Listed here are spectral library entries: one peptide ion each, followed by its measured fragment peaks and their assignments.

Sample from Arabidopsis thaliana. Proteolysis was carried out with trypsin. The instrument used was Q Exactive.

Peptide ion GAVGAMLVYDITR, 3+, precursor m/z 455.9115
101.071	26	a2
104.053	38	immonium M
104.108	1	?
116.070	1	?
119.049	7	?
120.081	9	?
129.066	11	b2
129.102	8	internal-VG-CO
136.076	100	immonium Y
157.097	9	internal-VG
158.092	10	y1-NH3
175.119	37	y1
183.113	11	?
184.073	3	?
185.164	4	?
201.123	7	?
215.085	6	?
215.138	1	internal-IT
217.136	9	internal-ML-CO
228.134	16	b3
233.093	3	?
245.130	3	internal-ML
251.103	3	internal-YD-CO
257.125	8	?
259.140	23	y2-NH3
260.106	19	internal-GAM
276.167	15	y2
279.098	14	internal-YD
283.174	3	?
296.196	1	?
328.201	3	?
353.218	3	?
356.191	9	b5
367.234	1	?
372.227	1	y3-NH3
373.189	6	internal-GAML
378.165	3	internal-VYD
388.165	5	?
389.250	62	y3
394.205	1	?
411.236	1	?
424.255	1	?
459.238	1	a6
487.237	9	b6
504.276	66	y4
667.341	91	y5
766.410	29	y6
879.493	11	y7
Chance of being right: 99%

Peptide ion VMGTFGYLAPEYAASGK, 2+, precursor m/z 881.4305
129.102	15	y1-H2O
136.076	27	immonium Y
147.112	4	y1
155.118	32	?
175.119	11	?
183.148	4	?
187.144	7	?
199.108	2	internal-PE-CO
203.121	40	a2
204.137	7	y2
215.138	2	?
221.128	5	?
227.102	22	internal-PE
231.116	20	b2
252.109	7	?
272.106	13	internal-MGT-H2O
288.136	18	b3
290.117	4	internal-MGT
291.166	20	y3
298.139	2	internal-APE
303.213	2	?
306.144	8	internal-GTF
334.172	4	?
344.163	4	?
362.204	23	y4
368.160	10	internal-FGY
371.173	4	b4-H2O
390.165	19	internal-PEY
391.178	2	?
433.244	21	y5
434.240	2	?
461.202	21	internal-APEY
504.245	10	?
532.239	20	internal-PEYAA
596.305	26	y6
603.280	2	?
619.274	6	internal-PEYAAS
643.350	36	?
723.300	6	?
804.385	6	y8-H2O
822.400	100	y8
893.438	40	y9
1006.520	15	y10
1169.605	4	y11
1226.614	12	y12
1227.598	10	?
1373.688	2	y13
Chance of being right: 99%

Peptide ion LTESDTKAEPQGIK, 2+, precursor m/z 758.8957
110.072	23	?
129.102	100	y1-H2O
130.086	33	y1-NH3
136.075	6	?
142.122	10	?
143.118	19	?
147.113	60	y1
152.107	6	?
167.092	7	?
169.133	6	?
171.076	6	?
173.129	11	?
175.119	37	?
187.144	32	a2
197.128	45	b2-H2O
201.123	3	?
203.102	10	internal-TE-CO
215.138	20	b2
226.117	16	internal-PQ
230.150	3	internal-TK
231.098	12	internal-TE
256.200	3	?
260.197	15	y2
283.140	17	internal-PQG
299.061	3	?
304.114	3	internal-SDT
317.218	28	y3
326.168	6	b3-H2O
368.230	11	?
372.186	10	?
396.226	15	internal-PQGI
433.154	3	internal-TESD
542.328	94	y5
587.303	10	y11 2+
625.670	6	?
629.333	11	?
632.285	5	?
653.356	6	y6-H2O
671.373	11	y6
678.095	3	?
702.357	16	y13 2+
728.370	3	?
742.410	49	y7
798.486	25	?
799.474	6	?
870.497	18	y8
947.531	3	?
971.548	22	y9
972.531	3	?
975.450	11	b9
1173.616	15	y11
1302.650	6	y12
Chance of being right: 99%

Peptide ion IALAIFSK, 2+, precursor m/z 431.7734
69.071	4	?
70.066	5	?
72.081	4	?
84.045	3	?
84.081	7	immonium K-NH3
86.097	100	immonium L/I
98.985	19	?
102.055	2	?
110.072	3	?
120.081	7	immonium F
126.055	2	?
129.102	7	y1-H2O
130.086	3	y1-NH3
136.076	2	?
147.113	5	y1
157.134	21	a2
175.119	2	?
185.128	18	b2
203.121	2	?
208.953	2	?
210.950	2	?
216.134	2	y2-H2O
234.145	10	y2
256.165	7	internal-ALA
298.212	4	b3
369.249	1	b4
381.213	10	y3
494.298	3	y4
565.335	5	y5
678.419	4	y6
749.456	3	y7
Chance of being right: 99%

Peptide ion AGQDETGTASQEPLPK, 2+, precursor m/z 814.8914
129.066	14	b2
129.102	16	y1-H2O
136.076	3	?
146.092	3	?
147.113	6	y1
175.119	3	?
186.087	10	internal-GQ
212.102	5	?
226.155	10	y2-H2O
227.064	3	internal-DE-H2O
244.094	6	internal-QD
244.165	100	y2
245.076	10	internal-DE
257.123	13	b3
284.087	13	?
301.114	14	internal-GQD
328.111	1	?
345.140	2	internal-SQE
355.124	5	b4-NH3
372.151	13	b4
438.159	3	?
442.194	1	internal-SQEP
454.302	66	y4
565.336	8	y5-H2O
583.342	4	y5
628.250	1	?
641.237	24	?
651.546	10	?
672.344	17	?
690.958	8	?
711.823	3	?
735.409	1	?
741.386	5	?
754.701	1	?
756.790	1	?
768.296	1	?
798.437	24	y7
869.479	21	y8
940.481	6	?
970.517	14	y9
1027.539	41	y10
1128.580	32	y11
1129.598	14	?
1257.635	8	y12
1372.652	17	y13
Chance of being right: 99%